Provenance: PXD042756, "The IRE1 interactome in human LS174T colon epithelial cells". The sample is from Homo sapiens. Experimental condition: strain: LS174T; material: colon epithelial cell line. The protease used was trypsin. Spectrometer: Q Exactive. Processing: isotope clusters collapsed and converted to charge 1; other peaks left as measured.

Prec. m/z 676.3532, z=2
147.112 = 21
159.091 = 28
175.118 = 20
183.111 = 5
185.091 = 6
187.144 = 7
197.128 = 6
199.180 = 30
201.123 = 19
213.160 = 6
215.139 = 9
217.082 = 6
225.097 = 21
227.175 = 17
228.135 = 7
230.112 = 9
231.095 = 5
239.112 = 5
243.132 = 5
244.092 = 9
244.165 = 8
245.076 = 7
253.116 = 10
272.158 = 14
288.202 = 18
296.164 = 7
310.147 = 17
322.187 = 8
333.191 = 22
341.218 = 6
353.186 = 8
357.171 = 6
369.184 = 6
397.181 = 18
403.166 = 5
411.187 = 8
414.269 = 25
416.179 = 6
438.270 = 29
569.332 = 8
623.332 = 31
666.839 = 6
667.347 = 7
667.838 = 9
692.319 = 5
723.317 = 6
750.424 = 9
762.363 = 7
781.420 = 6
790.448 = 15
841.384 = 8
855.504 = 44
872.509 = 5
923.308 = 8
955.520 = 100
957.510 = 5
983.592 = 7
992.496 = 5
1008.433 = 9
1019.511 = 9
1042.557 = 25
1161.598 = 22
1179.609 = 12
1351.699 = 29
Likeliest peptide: ATHSPPTDLVWK [0.70]
Precursor neutral mass: 1350.692 Da
Labelled peaks:
y1: 147.112
imm. W: 159.091
b3: 310.147
y2: 333.191
a4: 369.184
b4: 397.181
internal PPTD: 411.187
internal PPTDLV: 623.332
prec-H2O++: 667.347
prec-NH3++: 667.838
y8: 955.520
b10: 1019.511
y9: 1042.557
y10-H2O: 1161.598
y10: 1179.609
prec: 1351.699